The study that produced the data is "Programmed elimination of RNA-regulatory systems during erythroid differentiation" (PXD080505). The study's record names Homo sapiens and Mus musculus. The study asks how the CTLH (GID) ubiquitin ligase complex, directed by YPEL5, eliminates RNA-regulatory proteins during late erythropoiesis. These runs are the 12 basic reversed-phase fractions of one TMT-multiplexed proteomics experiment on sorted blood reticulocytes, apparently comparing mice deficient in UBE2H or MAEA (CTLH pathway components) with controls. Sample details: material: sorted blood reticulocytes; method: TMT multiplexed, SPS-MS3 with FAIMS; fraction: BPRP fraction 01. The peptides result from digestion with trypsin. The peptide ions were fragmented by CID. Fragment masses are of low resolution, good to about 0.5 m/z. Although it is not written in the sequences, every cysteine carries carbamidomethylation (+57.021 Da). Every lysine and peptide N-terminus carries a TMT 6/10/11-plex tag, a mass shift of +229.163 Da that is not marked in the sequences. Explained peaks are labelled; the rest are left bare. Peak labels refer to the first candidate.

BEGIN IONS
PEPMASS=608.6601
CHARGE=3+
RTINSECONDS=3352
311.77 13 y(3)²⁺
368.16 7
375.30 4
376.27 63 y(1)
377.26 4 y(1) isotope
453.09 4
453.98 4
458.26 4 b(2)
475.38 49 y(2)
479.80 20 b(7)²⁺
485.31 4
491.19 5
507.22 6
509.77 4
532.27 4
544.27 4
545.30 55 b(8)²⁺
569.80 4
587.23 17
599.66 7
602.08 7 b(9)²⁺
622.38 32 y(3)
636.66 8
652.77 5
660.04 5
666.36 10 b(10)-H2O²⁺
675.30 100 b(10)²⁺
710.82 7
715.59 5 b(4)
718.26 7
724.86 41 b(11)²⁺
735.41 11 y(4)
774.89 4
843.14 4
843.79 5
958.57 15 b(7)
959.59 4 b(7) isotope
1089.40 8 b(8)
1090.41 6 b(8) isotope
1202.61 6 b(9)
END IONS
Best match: DIQEGADMLM(ox)VK
Confidence: 99%
PTMs: oxidation on M10
Intensity explained: 79%
Protein match: Delta-aminolevulinic acid dehydratase (Alad, P10518)
Organism: Mus musculus